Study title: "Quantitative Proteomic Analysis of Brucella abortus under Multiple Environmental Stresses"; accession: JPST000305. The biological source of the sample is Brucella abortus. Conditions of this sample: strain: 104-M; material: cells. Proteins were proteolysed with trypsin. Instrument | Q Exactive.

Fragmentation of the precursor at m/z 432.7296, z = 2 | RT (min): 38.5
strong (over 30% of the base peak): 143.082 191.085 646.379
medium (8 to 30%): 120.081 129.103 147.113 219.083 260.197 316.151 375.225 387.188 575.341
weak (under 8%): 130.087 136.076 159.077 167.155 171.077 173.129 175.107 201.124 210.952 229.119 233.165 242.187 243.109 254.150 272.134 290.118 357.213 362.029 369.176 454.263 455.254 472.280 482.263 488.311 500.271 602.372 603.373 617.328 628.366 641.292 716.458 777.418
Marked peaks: 147.113 [y(1) +K], 260.197 [y(2) +L], 375.225 [y(3) +D], 488.311 [y(4) +L], 575.341 [y(5) +S], 646.379 [y(6) +A], 777.418 [y(7) +M], 219.083 [b(2) +SM], 290.118 [b(3) +A], 129.103 [y(1)-H2O], 130.087 [y(1)-NH3], 242.187 [y(2)-H2O], 357.213 [y(3)-H2O], 628.366 [y(6)-H2O], 191.085 [a(2)], 159.077 [int. AS], 173.129 [int. SL-CO], 201.124 [int. SL], 229.119 [int. LD], 316.151 [int. SLD], 387.188 [int. ASLD]
Best match: SMASLDLK, probability 0.99
Formula: C36H65N9O13S
Monoisotopic mass: 863.4423 Da
Mass error: +2.8 ppm
Share of listed intensity explained: 62%
From protein: Glutamyl-tRNA(Gln) amidotransferase subunit A (gatA, Q577Z3)
Position in protein: 234-241
Measured neutral mass: 863.445 Da
Residues whose order the peaks leave open: none